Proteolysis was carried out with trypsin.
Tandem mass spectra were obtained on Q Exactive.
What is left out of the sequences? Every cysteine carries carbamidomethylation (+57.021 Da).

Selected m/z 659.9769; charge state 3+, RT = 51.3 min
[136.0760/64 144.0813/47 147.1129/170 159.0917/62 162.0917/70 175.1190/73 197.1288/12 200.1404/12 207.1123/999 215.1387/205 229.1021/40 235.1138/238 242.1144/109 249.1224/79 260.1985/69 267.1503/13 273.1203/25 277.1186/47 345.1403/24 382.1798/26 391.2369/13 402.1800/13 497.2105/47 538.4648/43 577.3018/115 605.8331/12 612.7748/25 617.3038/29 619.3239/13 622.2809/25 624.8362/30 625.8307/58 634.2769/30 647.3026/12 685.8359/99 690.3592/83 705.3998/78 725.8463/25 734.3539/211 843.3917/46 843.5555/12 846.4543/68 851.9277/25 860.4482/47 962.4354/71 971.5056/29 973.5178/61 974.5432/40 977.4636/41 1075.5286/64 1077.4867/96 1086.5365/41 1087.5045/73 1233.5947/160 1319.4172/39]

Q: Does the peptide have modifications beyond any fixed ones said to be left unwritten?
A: Modifications to report: none.

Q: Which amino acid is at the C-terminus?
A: That is lysine (K).

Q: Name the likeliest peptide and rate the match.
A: SFFEPHFDHEKGEMLK - confident

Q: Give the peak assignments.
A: 147.1129 y1 | 207.1123 a2 | 249.1224 internal-FE-CO | 260.1985 y2 | 277.1186 internal-FE | 382.1798 b3 | 391.2369 y3 | 577.3018 y5 | 617.3038 y10^2 | 634.2769 internal-PHFDH | 685.8359 y11^2 | 705.3998 y6 | 725.8463 y12-NH3^2 | 734.3539 y12^2 | 971.5056 y8 | 1086.5365 y9 | 1233.5947 y10